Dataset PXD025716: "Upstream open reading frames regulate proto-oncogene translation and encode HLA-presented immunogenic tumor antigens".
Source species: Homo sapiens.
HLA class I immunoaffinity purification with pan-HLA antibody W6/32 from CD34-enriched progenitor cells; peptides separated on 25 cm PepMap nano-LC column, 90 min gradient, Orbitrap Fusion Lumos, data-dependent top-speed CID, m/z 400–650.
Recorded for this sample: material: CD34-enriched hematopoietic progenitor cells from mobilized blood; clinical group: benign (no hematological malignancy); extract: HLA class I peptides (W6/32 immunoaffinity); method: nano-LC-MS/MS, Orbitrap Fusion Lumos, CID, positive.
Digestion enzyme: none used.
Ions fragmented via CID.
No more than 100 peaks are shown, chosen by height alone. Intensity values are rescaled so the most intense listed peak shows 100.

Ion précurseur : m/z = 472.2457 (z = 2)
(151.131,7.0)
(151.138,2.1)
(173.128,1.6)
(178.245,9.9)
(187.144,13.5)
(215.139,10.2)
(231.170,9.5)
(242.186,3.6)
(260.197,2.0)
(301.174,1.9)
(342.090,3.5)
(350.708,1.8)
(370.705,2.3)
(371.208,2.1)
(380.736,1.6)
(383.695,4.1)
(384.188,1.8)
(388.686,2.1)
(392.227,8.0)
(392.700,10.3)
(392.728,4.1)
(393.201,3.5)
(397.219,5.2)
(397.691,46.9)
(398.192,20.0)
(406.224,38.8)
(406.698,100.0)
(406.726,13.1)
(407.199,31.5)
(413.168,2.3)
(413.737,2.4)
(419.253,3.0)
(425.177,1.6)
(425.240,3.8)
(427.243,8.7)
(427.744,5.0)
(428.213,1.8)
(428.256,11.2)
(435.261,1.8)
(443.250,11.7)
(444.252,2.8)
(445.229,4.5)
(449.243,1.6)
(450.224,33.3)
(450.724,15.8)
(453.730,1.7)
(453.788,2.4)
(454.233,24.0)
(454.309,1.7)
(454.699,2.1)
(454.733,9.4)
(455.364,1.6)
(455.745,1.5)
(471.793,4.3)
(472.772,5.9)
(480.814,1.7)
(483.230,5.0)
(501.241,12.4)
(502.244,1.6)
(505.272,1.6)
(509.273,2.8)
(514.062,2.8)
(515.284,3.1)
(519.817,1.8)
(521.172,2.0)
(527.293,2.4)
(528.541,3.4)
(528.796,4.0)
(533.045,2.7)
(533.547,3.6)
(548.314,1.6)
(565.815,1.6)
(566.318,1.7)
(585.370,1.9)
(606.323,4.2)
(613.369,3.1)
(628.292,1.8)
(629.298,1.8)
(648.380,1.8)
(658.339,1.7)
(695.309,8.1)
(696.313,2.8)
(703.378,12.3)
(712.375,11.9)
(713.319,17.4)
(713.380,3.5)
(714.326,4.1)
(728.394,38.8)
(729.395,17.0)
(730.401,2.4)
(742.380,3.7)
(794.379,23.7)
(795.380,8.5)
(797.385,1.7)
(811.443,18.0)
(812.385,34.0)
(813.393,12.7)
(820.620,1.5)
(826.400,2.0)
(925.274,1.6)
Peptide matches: {"ERAGSPDVL": "probable, 95%"}
Modifications: none | Formula: C39H66N12O15 | Error: -0.2 ppm | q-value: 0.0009 | Neutral mass: 942.477 Da | Order taken from the database: E1-R2, A3-S5, P6-D7
Peak labels: 231.17 = y_2; 397.69 = b_8-H2O^2+; 398.19 = b_8-H2O^2+ 13C; 406.70 = b_8^2+; 407.20 = b_8^2+ 13C; 425.24 = y_4-H2O; 443.25 = y_4; 444.25 = y_4 13C; 483.23 = b_5-H2O; 501.24 = b_5; 502.24 = b_5 13C; 658.34 = y_7; 695.31 = b_7-H2O; 696.31 = b_7-H2O 13C; 713.32 = b_7; 714.33 = b_7 13C; 794.38 = b_8-H2O; 795.38 = b_8-H2O 13C; 812.39 = b_8; 813.39 = b_8 13C